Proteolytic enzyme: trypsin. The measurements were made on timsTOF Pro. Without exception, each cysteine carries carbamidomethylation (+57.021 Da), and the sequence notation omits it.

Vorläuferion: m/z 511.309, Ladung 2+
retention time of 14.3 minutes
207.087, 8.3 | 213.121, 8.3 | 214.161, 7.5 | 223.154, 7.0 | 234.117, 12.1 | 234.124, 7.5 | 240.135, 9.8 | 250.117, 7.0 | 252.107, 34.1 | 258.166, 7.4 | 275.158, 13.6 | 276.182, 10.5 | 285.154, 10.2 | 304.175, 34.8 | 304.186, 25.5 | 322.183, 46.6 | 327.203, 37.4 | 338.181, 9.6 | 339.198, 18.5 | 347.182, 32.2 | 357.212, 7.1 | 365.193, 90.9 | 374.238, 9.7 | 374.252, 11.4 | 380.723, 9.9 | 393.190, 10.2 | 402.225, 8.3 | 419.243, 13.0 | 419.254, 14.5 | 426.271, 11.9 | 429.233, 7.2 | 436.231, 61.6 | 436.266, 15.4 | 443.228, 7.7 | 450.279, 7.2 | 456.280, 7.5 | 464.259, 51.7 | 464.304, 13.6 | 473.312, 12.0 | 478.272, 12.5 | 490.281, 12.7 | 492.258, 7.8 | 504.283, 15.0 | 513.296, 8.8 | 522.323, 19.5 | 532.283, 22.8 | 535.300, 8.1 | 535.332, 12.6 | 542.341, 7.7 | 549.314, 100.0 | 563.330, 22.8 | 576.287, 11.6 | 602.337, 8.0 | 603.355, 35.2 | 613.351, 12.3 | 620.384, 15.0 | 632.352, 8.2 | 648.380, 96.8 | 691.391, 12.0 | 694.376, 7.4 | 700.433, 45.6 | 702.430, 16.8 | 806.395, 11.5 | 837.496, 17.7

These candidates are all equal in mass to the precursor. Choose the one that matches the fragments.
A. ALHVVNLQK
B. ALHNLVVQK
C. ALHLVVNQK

B (ALHNLVVQK).

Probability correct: 95%
Annotated peaks: 549.314 = b5 | 648.380 = b6 | 365.193 = LHN internal | 436.231 = b4 | 464.259 = HNLV internal | 322.183 = b3 | 700.433 = y6 | 327.203 = NLV internal | 304.175 = b3-H2O | 532.283 = b5-NH3 | 837.496 = y7 | 620.384 = a6 | 419.254 = y7++ | 275.158 = b5++ | 478.272 = LHNL internal | 473.312 = y4 | 426.271 = NLVV internal | 374.238 = y3 | 456.280 = y4-NH3 | 357.212 = y3-NH3